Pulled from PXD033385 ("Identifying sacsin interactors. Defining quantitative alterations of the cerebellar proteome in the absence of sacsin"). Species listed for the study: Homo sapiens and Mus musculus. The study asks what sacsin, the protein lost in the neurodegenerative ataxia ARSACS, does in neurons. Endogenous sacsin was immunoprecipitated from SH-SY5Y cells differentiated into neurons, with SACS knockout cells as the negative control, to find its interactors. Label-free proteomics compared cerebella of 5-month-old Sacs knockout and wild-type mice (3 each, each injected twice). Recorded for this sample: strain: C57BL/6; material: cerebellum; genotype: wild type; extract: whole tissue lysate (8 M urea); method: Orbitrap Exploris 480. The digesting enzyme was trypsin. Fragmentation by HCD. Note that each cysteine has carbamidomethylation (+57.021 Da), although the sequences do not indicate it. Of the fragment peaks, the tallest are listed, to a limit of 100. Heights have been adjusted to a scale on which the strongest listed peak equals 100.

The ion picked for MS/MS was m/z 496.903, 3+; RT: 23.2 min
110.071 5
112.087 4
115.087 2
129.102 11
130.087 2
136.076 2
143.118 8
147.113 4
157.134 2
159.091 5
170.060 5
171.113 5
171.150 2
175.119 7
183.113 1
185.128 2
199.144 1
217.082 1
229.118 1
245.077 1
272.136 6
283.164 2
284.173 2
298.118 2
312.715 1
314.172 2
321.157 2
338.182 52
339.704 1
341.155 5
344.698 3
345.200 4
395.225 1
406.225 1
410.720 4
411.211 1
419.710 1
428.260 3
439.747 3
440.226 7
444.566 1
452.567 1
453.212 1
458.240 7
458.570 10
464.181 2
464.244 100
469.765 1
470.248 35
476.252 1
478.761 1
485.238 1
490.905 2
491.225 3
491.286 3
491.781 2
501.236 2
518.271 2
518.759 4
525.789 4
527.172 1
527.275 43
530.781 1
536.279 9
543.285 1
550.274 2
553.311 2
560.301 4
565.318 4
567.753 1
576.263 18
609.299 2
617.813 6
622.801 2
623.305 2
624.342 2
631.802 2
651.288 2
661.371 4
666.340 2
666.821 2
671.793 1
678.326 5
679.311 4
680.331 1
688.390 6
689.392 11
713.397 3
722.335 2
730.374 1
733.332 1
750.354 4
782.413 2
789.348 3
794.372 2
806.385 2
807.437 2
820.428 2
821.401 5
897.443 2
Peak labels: y1 +R at 175.119; y2 +Y at 338.182; y3 +D at 453.212; y4 +R at 609.299; y7²⁺ +AAS at 419.710; y8²⁺ +L at 476.252; y9²⁺ +V at 525.789; b2 +RD at 272.136; b5 +S[Phospho]VL at 651.288; b6 +A at 722.335; b9²⁺ +ASR at 518.759; b10²⁺ +D at 576.263; y2-NH3 at 321.157; y5-H2O at 678.326; y5-NH3 at 679.311; y6-NH3 at 750.354; y7-NH3 at 821.401; y10-H3PO4²⁺ at 560.301; y11-H3PO4²⁺ at 617.813; b3-H3PO4 at 341.155; b4-H3PO4 at 440.226; b5-H3PO4 at 553.311; b6-H3PO4 at 624.342; b8-H3PO4 at 782.413; b9-H3PO4²⁺ at 469.765; b10-H3PO4²⁺ at 527.275; b10-NH3²⁺ at 567.753; precursor-H3PO4³⁺ at 464.244; precursor-H2O³⁺ at 490.905; precursor-NH3³⁺ at 491.225; int(LA-CO) at 157.134; int(LA) at 185.128; imm(R-NH3) at 112.087; imm(Y) at 136.076
ID: RDS[Phospho]VLAASRDYR - confident, 99%
Elemental formula: C58H98N21O23P | Explained intensity: 58% | Bond coverage: 9 of 11 | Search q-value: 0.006 | Precursor neutral mass: 1487.687 Da | Residues whose order the peaks leave open: R1-D2, A7-S8